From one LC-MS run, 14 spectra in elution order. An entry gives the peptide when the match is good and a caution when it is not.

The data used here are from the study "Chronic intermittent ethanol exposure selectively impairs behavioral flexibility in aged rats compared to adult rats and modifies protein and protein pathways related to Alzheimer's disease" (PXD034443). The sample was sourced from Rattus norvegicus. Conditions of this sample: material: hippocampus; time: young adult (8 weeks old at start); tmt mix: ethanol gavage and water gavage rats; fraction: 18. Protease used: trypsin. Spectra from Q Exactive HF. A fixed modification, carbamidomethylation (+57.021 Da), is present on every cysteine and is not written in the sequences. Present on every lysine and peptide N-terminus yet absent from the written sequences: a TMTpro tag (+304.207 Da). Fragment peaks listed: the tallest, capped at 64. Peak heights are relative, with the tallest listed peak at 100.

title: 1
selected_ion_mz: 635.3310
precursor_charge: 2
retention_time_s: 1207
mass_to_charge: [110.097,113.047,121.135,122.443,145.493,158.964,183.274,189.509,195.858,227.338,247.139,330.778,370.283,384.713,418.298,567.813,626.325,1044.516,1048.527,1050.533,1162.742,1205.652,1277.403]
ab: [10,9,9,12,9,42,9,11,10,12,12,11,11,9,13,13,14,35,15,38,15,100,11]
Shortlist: unknown

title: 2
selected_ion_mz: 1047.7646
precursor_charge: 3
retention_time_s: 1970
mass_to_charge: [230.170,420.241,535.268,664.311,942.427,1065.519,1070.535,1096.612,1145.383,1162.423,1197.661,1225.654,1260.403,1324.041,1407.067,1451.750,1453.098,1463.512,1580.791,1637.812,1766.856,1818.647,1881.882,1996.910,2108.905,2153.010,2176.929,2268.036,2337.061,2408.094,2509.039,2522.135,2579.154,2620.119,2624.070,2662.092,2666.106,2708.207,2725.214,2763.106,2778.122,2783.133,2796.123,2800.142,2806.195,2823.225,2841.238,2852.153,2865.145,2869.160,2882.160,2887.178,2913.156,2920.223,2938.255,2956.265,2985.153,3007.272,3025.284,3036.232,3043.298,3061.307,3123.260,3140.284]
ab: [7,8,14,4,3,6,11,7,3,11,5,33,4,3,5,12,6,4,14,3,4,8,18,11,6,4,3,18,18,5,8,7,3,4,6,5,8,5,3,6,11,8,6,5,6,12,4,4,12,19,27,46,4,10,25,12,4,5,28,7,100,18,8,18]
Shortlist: not identified

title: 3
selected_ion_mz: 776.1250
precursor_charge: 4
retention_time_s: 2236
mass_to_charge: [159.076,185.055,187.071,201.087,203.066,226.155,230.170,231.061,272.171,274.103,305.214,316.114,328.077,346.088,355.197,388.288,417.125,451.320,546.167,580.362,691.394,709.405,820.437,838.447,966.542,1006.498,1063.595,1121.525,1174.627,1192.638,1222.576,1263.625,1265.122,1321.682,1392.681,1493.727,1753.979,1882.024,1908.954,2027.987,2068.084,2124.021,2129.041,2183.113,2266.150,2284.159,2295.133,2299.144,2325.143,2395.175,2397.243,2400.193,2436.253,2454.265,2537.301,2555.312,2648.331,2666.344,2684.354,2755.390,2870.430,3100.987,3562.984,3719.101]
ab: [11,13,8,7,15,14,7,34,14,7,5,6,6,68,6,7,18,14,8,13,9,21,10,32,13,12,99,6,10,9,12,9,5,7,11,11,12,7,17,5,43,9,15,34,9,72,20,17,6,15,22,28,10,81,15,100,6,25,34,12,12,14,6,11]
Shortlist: no peptide assigned

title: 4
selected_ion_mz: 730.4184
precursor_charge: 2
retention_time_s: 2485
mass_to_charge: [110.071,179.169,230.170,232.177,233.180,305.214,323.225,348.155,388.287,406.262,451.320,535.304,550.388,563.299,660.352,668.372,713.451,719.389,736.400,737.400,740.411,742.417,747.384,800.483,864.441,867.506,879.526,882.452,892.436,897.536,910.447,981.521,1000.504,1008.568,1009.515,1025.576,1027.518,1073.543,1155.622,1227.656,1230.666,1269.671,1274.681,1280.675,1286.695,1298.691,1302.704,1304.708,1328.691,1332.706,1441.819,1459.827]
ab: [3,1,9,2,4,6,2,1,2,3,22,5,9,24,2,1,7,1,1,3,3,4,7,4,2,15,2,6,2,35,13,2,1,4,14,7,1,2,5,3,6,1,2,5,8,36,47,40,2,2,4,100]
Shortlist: unidentified

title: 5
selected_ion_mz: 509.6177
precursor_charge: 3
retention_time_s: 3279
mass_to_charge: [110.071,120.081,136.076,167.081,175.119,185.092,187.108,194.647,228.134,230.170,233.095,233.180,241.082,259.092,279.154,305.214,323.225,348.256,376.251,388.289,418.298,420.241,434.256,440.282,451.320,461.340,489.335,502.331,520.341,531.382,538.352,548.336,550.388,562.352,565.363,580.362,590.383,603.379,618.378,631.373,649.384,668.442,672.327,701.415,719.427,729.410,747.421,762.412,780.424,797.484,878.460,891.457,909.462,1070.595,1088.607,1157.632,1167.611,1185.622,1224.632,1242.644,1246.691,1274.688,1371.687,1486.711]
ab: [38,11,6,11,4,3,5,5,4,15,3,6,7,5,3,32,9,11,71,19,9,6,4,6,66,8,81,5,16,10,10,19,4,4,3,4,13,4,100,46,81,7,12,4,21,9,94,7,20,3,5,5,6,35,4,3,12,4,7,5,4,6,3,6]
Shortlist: unidentified

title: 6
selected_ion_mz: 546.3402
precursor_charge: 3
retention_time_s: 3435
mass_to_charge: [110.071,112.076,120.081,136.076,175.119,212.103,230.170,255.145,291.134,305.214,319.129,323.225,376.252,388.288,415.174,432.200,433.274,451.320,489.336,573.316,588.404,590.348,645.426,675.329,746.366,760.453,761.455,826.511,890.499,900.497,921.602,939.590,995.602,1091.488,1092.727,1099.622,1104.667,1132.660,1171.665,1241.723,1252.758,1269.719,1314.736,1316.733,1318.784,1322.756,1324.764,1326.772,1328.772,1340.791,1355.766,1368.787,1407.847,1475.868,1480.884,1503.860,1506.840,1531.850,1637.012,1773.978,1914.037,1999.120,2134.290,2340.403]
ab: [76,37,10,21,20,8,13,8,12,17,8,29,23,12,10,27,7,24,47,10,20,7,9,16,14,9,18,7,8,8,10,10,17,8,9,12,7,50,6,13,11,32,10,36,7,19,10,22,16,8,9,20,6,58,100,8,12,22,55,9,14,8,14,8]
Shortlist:
#1 KLLECLPR: more likely than not, 70%
Annotation: 175.119 = y1, 900.497 = y7, 1092.727 = b4, 1252.758 = b5, 255.145 = y2-NH3, 1637.012 = parent, 305.214 = whole tag

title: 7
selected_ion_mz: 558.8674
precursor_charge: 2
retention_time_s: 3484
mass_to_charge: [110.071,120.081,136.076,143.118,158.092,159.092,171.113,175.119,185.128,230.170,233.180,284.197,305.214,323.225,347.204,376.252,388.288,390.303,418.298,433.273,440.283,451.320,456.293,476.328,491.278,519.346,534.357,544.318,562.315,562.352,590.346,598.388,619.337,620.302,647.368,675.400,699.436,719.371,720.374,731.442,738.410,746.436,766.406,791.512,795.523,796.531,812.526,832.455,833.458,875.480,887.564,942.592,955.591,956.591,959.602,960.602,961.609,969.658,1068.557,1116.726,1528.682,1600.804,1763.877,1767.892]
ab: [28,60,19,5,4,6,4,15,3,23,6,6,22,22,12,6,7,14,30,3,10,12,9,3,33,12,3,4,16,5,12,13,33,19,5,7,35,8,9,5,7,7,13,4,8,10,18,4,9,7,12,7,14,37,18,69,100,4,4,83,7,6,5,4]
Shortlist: not identified

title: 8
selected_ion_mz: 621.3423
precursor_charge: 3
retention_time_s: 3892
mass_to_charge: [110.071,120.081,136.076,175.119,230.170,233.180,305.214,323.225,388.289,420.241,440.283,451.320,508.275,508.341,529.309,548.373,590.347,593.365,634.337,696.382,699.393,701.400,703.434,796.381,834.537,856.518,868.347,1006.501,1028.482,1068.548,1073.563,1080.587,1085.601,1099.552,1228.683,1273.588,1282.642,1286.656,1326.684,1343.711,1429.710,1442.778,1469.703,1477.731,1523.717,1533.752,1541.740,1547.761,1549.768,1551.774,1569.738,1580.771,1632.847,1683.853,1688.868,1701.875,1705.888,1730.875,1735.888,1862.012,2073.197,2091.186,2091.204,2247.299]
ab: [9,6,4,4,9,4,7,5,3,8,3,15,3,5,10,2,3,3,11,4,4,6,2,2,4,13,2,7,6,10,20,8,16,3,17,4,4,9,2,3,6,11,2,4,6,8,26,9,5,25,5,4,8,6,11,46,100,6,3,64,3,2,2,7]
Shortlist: none found

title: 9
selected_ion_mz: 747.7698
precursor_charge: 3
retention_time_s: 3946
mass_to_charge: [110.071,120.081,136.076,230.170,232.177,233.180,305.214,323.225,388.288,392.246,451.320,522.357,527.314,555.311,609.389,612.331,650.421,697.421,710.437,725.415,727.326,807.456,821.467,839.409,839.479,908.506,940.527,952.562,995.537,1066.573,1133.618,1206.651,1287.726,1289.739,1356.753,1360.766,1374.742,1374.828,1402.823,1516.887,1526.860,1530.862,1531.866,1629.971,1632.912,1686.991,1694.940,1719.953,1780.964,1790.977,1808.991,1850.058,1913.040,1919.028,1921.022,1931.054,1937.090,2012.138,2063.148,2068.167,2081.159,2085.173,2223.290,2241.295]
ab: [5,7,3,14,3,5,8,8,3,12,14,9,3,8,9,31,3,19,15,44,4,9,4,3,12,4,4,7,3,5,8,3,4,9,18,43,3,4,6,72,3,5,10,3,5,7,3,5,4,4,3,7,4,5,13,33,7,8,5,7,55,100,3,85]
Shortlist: unknown

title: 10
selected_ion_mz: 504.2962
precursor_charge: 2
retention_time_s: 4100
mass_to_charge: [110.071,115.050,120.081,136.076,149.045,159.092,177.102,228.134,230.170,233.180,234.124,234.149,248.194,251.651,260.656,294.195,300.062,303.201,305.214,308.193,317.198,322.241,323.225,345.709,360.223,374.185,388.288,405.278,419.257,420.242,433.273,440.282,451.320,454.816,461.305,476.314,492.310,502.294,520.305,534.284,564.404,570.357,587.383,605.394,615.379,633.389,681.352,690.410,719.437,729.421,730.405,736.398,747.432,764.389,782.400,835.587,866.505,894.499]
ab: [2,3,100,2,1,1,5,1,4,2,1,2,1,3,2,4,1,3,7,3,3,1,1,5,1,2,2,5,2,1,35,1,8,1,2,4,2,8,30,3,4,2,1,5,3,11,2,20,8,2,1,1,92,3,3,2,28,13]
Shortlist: unidentified

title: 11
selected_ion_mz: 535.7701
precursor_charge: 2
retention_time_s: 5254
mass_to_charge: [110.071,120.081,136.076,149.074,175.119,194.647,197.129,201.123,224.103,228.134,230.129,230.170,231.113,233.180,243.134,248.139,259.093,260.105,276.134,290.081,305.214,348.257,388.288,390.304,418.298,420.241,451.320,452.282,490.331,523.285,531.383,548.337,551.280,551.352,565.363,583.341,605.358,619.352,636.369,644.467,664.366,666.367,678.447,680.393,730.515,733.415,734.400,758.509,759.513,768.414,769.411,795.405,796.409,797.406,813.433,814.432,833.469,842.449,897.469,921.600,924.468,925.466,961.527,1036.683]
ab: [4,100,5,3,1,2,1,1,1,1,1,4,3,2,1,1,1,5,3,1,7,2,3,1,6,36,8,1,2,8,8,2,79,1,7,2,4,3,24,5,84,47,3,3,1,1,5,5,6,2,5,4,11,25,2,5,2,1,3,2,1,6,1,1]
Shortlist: not identified

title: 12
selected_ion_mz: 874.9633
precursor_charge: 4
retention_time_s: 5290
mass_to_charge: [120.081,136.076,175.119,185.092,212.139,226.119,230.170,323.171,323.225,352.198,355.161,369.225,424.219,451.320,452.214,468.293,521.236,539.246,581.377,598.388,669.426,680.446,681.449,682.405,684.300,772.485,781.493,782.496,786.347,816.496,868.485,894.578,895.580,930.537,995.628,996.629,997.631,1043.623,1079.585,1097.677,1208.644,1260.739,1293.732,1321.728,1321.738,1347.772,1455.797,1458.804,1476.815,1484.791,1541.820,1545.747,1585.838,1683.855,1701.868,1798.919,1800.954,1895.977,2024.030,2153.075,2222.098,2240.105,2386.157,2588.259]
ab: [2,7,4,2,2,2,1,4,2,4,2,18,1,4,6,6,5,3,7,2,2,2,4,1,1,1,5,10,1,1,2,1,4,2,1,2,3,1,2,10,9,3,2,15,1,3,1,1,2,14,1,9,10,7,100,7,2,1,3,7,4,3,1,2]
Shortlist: no peptide assigned

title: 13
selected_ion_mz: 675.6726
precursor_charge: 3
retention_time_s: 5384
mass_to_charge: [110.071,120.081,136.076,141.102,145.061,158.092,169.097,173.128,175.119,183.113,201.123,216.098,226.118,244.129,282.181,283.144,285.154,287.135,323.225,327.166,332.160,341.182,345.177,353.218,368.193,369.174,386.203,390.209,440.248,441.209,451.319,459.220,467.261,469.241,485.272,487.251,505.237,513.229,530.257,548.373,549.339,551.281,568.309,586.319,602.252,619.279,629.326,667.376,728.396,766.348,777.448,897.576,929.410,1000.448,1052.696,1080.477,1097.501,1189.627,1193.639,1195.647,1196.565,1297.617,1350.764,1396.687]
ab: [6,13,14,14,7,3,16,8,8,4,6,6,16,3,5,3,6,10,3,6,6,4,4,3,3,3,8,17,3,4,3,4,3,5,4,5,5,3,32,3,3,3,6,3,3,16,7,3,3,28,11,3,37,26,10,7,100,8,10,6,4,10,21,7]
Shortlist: not identified

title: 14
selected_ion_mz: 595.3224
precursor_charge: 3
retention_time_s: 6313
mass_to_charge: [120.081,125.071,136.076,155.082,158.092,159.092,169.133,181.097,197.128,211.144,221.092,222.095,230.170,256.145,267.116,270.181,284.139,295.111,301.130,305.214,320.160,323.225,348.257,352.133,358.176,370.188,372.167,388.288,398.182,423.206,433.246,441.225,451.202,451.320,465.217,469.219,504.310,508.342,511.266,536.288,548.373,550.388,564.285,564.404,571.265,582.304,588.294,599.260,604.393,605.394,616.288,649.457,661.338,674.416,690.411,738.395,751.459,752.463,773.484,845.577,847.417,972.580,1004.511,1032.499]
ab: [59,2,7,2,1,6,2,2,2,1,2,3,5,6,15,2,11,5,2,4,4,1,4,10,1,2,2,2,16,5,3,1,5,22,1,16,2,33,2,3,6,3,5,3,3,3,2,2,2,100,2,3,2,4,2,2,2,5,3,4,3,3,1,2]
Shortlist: no reliable match